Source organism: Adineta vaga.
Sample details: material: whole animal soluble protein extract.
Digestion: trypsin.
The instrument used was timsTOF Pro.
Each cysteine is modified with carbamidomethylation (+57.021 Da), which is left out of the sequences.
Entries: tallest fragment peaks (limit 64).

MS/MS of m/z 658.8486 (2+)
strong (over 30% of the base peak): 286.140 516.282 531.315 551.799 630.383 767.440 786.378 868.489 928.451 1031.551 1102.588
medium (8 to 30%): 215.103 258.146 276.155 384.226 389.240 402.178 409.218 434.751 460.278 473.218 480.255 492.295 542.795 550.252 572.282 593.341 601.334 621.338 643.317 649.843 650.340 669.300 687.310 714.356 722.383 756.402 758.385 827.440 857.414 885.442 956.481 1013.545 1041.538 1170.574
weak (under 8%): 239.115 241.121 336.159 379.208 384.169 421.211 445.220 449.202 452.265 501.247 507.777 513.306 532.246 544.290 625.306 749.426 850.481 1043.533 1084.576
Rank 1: no confident match
Neutral mass: 1315.683 Da